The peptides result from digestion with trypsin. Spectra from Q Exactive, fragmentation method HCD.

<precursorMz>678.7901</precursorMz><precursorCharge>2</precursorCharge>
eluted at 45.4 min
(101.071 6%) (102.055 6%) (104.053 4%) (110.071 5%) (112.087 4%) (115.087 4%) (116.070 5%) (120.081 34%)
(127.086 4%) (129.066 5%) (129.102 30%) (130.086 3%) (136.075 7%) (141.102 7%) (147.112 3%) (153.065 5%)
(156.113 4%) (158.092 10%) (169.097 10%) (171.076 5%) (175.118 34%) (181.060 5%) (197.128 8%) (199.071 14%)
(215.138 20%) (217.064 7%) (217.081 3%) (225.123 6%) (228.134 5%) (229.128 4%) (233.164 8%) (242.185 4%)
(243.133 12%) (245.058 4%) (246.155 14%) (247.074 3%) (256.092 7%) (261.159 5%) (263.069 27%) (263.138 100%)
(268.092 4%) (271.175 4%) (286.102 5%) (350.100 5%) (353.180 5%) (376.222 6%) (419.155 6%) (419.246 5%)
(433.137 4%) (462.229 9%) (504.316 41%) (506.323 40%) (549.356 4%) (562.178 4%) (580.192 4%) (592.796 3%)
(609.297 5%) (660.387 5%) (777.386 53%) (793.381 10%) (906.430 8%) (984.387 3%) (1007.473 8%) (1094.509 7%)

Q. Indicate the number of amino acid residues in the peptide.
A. Length: 12 residues.

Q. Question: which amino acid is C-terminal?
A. Residue: arginine (R).

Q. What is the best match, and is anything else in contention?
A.
1. M(ox)DSTEPAFSEAR (99%)

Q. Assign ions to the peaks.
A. 102.055 immonium E, 104.053 immonium M, 112.087 immonium R-NH3, 120.081 immonium F, 158.092 y1-NH3+, 175.118 y1+, 199.071 b2-CH4SO+, 229.128 y2-NH3+, 245.058 b2-H2O+, 246.155 y2+, 263.069 b2+, 286.102 b3-CH4SO+, 350.100 b3+, 433.137 b4-H2O+, 462.229 y4+, 562.178 b5-H2O+, 580.192 b5+, 609.297 y5+, 777.386 y7+, 906.430 y8+, 1007.473 y9+, 1094.509 y10+

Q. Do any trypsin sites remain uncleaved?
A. No.

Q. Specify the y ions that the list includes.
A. y1, y2, y4, y5, y7, y8, y9 and y10.

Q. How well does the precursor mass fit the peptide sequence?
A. From the calculated m/z, 678.7904, an error of -0.5 ppm follows.

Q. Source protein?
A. Elongation factor 1-alpha (Bm5195, A0A1I9G191), residues 155 to 166.